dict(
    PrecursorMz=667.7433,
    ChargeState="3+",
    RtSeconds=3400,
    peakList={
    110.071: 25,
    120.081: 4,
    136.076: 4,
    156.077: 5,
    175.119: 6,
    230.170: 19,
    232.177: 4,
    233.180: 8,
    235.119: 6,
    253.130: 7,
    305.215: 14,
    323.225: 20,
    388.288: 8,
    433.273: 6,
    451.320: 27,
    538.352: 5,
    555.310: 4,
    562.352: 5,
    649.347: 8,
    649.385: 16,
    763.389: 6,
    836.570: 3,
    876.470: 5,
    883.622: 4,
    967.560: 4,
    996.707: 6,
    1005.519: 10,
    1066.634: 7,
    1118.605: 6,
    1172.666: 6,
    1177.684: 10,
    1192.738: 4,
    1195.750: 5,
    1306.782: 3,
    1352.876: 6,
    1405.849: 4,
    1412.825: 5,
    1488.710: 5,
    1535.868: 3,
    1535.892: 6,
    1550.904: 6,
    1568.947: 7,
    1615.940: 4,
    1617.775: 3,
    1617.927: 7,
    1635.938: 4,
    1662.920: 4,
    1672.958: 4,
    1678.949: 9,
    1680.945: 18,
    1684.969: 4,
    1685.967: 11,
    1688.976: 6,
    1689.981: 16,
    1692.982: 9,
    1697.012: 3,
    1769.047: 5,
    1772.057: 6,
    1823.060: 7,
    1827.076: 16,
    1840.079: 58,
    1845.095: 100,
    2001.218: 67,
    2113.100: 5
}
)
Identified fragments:
- 451.32: y1 +K(tmtpro)
- 883.62: y2 +K(tmtpro)
- 996.71: y3 +L
- 1352.88: y6 +NLE
- 1568.95: y8 +TD
- 433.27: b1 +(tmtpro)-Q
- 649.35: b3 +TD
- 763.39: b4 +N
- 876.47: b5 +L
- 1005.52: b6 +E
- 1118.61: b7 +L
- 1550.90: b8 +K(tmtpro)
- 2001.22: p
- 305.22: intact tag
Possible sequences:
1) (tmtpro)-QTDNLELK(tmtpro)K(tmtpro): 0.90
Modified residues: a TMTpro tag on the N-terminus, a TMTpro tag on K8 and a TMTpro tag on K9 | Elemental formula: C70[13C]21H156N16[15N]6O26 | Monoisotopic mass: 2000.2088 Da | Error: -0.4 ppm | Cleavages seen: 7 of 8 | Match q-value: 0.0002 | Measured neutral mass: 2000.208 Da | Order taken from the database: T2-D3

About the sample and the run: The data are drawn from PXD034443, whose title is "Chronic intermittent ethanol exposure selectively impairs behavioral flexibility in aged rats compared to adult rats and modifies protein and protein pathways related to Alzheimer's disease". Organism(s): Rattus norvegicus. The sample: material: hippocampus; time: young adult (8 weeks old at start); tmt mix: ethanol gavage and water gavage rats; fraction: 5. Digestion: trypsin. Acquisition instrument: Q Exactive HF.